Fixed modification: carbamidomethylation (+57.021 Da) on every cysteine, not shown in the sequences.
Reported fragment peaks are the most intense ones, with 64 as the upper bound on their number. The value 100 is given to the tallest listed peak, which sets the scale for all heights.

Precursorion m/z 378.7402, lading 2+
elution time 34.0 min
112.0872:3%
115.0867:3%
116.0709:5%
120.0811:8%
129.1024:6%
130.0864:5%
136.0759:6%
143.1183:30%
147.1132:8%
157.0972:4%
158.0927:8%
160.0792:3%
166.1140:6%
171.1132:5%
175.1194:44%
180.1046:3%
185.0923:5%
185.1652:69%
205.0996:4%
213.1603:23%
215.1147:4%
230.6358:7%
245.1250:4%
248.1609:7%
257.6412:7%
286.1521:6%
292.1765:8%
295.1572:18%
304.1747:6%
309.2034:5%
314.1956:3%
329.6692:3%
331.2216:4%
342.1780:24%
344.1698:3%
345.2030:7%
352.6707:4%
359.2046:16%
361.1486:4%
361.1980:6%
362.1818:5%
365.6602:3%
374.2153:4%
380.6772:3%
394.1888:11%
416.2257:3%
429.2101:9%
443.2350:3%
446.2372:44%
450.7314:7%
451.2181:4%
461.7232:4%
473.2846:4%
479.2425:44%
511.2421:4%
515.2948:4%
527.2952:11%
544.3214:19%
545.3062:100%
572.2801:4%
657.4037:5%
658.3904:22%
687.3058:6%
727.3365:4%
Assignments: 175.1194 is y1 | 374.2153 is y3 | 473.2846 is y4 | 544.3214 is y5 | 657.4037 is y6 | 213.1603 is b2 | 158.0927 is y1-NH3 | 286.1521 is y2-NH3 | 527.2952 is y5-NH3 | 185.1652 is a2 | 112.0872 is imm R-NH3
Match: VLAVAQR (95%)
Molecular formula: C33H61N11O9 | Monoisotopic mass: 755.4654 Da | Backbone bonds with an ion: 5 of 6 | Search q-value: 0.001 | Source protein: Probable cation-transporting ATPase I (ctpI, P9WPS5)

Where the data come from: Sample origin: Mycobacterium tuberculosis H37Rv. Protease used: trypsin. Measurements were performed with Orbitrap Eclipse as the instrument.